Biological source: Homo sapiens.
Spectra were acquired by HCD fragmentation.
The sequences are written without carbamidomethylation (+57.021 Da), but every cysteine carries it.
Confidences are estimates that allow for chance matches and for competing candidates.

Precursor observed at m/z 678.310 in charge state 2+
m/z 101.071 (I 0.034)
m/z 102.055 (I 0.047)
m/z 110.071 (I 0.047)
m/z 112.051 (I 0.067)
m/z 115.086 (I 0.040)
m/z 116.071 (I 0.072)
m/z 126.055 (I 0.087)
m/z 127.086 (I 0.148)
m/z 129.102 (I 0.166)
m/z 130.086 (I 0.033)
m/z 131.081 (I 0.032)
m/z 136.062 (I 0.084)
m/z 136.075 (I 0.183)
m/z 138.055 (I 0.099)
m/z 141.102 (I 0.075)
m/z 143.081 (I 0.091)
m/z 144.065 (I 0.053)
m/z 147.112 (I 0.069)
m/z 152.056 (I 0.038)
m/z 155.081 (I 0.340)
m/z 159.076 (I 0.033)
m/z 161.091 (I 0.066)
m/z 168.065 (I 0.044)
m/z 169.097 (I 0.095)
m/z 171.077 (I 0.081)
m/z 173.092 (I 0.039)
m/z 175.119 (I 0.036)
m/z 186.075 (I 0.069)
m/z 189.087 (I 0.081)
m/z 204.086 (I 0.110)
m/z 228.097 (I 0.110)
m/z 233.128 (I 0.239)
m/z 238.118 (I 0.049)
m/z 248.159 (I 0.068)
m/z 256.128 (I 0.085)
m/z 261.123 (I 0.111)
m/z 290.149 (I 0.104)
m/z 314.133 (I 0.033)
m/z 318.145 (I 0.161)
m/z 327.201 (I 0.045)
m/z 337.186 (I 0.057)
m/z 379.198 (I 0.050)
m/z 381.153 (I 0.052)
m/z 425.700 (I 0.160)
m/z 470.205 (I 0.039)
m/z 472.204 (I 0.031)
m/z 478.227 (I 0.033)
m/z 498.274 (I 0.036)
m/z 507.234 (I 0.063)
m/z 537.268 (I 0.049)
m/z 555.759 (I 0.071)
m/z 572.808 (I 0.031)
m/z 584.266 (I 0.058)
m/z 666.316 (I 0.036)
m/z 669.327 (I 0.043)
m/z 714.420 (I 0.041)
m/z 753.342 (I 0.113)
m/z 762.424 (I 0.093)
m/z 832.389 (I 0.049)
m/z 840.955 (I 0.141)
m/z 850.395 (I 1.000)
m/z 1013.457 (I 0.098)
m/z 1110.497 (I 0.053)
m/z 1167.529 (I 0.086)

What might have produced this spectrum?
STGPYPSESAMTK
Confidence in the match: very strong

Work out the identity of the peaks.
850.395 -> y8 | 155.081 -> internal-GP | 233.128 -> internal-PY-CO | 136.075 -> Y immonium | 129.102 -> y1-H2O | 318.145 -> internal-GPY | 425.700 -> y8^2 | 127.086 -> internal-GP-CO | 753.342 -> y7 | 261.123 -> internal-PY | 228.097 -> b3-H2O | 1013.457 -> y9 | 1167.529 -> y11 | 256.128 -> internal-TGP | 189.087 -> b2 | 171.077 -> b2-H2O | 555.759 -> y10^2 | 147.112 -> y1 | 248.159 -> y2 | 161.091 -> a2 | 507.234 -> y9^2 | 584.266 -> y11^2 | 1110.497 -> y10 | 379.198 -> y3 | 537.268 -> y5 | 238.118 -> internal-TGP-H2O | 832.389 -> y8-H2O | 102.055 -> E immonium | 666.316 -> y6 | 159.076 -> internal-TG | 314.133 -> internal-PSE | 130.086 -> y1-NH3 | 131.081 -> internal-TG-CO | 472.204 -> internal-PSESA

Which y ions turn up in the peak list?
y1, y2, y3, y5, y6, y7, y8, y9, y10 and y11.